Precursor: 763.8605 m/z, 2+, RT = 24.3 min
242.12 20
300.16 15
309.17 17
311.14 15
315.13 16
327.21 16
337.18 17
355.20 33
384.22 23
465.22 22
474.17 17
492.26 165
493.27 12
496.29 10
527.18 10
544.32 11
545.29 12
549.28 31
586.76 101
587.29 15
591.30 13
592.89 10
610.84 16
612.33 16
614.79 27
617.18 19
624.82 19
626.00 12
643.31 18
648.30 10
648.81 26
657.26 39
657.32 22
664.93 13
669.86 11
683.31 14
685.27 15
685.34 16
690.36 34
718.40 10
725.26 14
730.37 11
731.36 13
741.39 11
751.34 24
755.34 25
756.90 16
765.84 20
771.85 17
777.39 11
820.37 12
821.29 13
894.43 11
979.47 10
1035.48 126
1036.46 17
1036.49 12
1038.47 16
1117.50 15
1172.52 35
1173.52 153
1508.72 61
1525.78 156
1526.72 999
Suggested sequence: (+27.99)-NVIHGSDSVESAQR (very low, 25%); or none of these (medium, 75%)
Measured neutral mass: 1525.706 Da
Peak labels: 242.12 [b2], 327.21 [a3], 337.18 [b3-18], 355.20 [b3], 492.26 [b4], 549.28 [b5], 586.76 [y11(2+)], 643.31 [y12(2+)], 751.34 [b7], 755.34 [prec-17(2+)], 1035.48 [y10], 1172.52 [y11], 1526.72 [prec]

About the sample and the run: Proteins were subjected to digestion with trypsin. The measurements were made on timsTOF Pro.